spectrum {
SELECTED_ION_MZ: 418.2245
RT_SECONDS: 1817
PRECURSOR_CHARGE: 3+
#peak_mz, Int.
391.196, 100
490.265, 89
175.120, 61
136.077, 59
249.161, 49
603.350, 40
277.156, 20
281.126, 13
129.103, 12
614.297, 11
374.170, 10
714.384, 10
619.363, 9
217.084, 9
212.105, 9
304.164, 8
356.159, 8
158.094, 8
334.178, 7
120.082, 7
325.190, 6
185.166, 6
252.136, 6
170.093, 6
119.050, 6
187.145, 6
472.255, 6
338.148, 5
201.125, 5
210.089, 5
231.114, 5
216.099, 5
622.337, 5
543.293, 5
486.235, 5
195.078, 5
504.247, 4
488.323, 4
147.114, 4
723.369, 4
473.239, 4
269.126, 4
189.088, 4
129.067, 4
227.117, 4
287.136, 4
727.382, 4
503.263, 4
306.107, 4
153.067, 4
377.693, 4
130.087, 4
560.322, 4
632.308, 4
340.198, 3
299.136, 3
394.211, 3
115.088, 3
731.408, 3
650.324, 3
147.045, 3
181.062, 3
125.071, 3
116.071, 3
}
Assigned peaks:
175.120  y1
304.164  y2
391.196  y3
490.265  y4
603.350  y5
731.408  y6
277.156  b2
334.178  b3
650.324  b6
158.094  y1-NH3
287.136  y2-NH3
374.170  y3-NH3
472.255  y4-H2O
473.239  y4-NH3
714.384  y6-NH3
504.247  b5-H2O
632.308  b6-H2O
249.161  a2
189.088  internal ST
217.084  internal SE
136.077  Imm-Y
Leading candidate: YLGSTQLVSER, 99%
Formula: C54H89N15O19
Calculated monoisotopic mass: 1251.6459 Da
Error: +4.6 ppm
Share of listed intensity explained: 69%
From protein: Amyloid-beta A4 precursor protein-binding family A member 3 (APBA3, O96018)
Position in protein: 225-235
Protein's organism: Homo sapiens
Residues the ladder does not order: Y1-L2, S4-T5

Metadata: Species sampled: Homo sapiens. Digestion of the proteins employed trypsin. Fragmentation type: HCD.